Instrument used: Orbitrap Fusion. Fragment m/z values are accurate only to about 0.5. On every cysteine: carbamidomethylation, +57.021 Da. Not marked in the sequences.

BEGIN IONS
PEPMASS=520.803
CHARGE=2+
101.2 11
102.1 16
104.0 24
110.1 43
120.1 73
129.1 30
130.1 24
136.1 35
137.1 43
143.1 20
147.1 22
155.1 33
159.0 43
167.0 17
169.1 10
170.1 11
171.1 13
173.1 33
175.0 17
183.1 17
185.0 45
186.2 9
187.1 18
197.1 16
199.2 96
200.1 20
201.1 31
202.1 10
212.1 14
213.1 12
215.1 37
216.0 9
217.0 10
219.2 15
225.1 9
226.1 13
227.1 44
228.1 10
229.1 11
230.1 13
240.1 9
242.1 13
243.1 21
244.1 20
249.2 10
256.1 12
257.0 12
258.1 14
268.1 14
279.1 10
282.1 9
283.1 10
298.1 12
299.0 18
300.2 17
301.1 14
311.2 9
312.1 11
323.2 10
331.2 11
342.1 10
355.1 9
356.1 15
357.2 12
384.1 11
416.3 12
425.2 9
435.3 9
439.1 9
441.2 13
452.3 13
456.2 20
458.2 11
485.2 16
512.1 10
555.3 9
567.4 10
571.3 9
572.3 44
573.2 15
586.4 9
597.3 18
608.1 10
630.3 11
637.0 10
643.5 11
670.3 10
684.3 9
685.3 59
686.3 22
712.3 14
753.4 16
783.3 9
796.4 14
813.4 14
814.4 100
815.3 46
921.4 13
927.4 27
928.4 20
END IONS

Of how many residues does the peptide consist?
Peptide length = 9 residues.

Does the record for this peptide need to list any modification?
Yes, modified as follows: a heavy SILAC label on R9.

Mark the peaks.
185.0 → y1 +R[+10.0083]
256.1 → y2 +A
384.1 → y3 +Q
485.2 → y4 +T
572.3 → y5 +S
685.3 → y6 +L
814.4 → y7 +E
927.4 → y8 +L
227.1 → b2 +IL
796.4 → y7-H2O
199.2 → a2
573.2 → y5 isotope
686.3 → y6 isotope
815.3 → y7 isotope
928.4 → y8 isotope

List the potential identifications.
1) ILELSTQAR[+10.0083] (confidence 99%)